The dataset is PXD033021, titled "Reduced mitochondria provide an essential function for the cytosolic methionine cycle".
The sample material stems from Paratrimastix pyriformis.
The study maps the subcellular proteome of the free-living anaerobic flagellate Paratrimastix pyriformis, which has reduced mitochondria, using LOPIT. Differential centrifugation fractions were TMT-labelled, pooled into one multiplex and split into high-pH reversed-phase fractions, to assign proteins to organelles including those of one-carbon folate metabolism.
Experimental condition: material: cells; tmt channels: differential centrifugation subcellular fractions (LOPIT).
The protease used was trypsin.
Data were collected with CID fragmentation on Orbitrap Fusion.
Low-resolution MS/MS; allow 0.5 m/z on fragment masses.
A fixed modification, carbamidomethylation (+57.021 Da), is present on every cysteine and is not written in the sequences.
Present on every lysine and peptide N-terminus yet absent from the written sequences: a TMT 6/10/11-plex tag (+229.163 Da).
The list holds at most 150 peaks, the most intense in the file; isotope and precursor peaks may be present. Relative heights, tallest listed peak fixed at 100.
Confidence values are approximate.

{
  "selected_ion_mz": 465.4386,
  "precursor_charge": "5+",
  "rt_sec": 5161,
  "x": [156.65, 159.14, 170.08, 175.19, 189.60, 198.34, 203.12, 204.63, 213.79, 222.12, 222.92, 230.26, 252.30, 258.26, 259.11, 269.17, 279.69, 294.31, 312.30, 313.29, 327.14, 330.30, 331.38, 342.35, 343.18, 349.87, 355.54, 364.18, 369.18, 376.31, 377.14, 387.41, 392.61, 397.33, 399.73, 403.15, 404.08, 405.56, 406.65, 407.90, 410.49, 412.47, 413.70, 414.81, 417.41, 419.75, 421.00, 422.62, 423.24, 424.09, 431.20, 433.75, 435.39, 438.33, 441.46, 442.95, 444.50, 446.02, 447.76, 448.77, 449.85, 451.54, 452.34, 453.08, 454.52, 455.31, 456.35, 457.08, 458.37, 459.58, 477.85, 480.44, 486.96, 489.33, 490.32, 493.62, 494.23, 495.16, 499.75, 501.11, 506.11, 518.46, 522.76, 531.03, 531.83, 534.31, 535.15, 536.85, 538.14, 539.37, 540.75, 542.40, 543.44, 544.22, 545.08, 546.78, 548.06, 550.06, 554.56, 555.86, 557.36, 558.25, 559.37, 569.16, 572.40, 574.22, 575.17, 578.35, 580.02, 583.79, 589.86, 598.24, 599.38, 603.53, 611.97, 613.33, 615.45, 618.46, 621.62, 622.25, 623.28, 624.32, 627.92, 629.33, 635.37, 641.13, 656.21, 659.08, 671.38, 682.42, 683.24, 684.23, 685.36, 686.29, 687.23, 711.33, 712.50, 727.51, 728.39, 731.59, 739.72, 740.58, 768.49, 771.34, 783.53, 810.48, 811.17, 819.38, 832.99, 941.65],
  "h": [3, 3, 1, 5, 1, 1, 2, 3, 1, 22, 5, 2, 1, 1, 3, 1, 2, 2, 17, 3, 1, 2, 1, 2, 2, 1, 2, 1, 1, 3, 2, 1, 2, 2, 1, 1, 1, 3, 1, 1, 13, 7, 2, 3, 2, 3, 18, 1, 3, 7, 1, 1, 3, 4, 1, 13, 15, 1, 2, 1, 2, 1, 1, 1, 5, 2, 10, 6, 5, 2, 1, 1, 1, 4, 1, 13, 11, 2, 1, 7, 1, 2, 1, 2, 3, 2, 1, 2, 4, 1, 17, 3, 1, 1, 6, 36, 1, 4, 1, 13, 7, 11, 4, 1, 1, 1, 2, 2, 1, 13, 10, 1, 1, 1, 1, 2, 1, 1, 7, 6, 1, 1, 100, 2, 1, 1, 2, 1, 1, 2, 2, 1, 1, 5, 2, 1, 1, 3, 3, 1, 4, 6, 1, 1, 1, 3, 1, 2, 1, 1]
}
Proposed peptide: TIIEHMRPGVDWTDMHR, 99%
Modified residues: only the fixed ones
Elemental formula: C98[13C]4H160N29[15N]O28S2
Precursor mass error: +0.1 ppm
Share of listed intensity explained: 46%
Bonds covered: 8 of 16
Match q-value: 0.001
From protein: Xaa-Pro dipeptidase (PAPYR_15, A0ABQ8V168)
Protein's organism: Paratrimastix pyriformis
Residues the ladder does not order: T1-I2, H5-D11, W12-T13
Assignments:
175.19  y1
312.30  y2
442.95  y3
222.12  y3^2+
558.25  y4
819.38  y13^2+
546.78  y13^3+
589.86  y14^3+
444.50  b2
557.36  b3
493.62  b11^3+
627.92  b14^3+
540.75  y13-H2O^3+
555.86  b7^2+ or b12^3+
159.14  immonium W
559.37  y4 13C